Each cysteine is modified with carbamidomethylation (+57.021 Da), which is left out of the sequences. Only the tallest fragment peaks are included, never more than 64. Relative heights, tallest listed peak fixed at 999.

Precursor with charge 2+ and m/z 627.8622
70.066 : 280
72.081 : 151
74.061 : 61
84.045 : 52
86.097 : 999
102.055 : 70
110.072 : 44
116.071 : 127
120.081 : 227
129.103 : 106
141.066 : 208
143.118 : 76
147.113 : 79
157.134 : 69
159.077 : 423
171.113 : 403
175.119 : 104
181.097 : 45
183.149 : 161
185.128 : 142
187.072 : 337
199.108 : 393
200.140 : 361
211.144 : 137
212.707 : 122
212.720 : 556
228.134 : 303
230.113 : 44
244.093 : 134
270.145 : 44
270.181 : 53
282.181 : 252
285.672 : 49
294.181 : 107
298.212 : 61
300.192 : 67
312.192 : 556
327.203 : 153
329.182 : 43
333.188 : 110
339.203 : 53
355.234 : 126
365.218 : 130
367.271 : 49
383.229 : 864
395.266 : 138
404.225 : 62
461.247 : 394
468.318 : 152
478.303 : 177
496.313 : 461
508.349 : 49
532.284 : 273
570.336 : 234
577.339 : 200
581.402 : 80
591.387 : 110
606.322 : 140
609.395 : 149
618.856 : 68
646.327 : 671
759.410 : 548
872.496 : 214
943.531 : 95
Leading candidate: TPLALLNAGASAR (confidence 0.99)
Backbone bonds with an ion: 11 of 12
Source protein: Phosphoribosylformylglycinamidine synthase (CNAG_04192, J9VWG3)
Location: 744-756
Marked peaks: 175.119 (y1) | 333.188 (y3) | 404.225 (y4) | 461.247 (y5) | 532.284 (y6) | 646.327 (y7) | 759.410 (y8) | 872.496 (y9) | 943.531 (y10) | 577.339 (y12++) | 199.108 (b2) | 312.192 (b3) | 383.229 (b4) | 496.313 (b5) | 609.395 (b6) | 181.097 (b2-H2O) | 294.181 (b3-H2O) | 365.218 (b4-H2O) | 478.303 (b5-H2O) | 591.387 (b6-H2O) | 74.061 (a1) | 171.113 (a2) | 355.234 (a4) | 468.318 (a5) | 581.402 (a6) | 618.856 (precursor-H2O++) | 141.066 (internal AS-H2O) | 157.134 (internal LA-CO) | 159.077 (internal AS) | 183.149 (internal PL-CO) | 185.128 (internal LA) | 200.140 (internal LN-CO) | 211.144 (internal PL) | 228.134 (internal LN) | 230.113 (internal ASA) | 282.181 (internal PLA) | 298.212 (internal LAL) | 395.266 (internal PLAL) | 508.349 (internal PLALL) | 70.066 (immonium P) | 86.097 (immonium L/I)

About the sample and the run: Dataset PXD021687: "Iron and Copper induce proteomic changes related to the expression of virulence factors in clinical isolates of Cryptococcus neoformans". Material from Cryptococcus neoformans VNI was analysed. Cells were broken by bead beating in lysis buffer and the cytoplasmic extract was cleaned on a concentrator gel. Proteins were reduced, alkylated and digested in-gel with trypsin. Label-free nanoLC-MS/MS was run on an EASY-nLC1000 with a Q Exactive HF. Sample details: strain: clinical isolate 2807 (VNI); material: cytoplasmic protein extract of yeast cells; medium: minimal medium. Peptides were produced with trypsin as the protease. The instrument used was Q Exactive HF.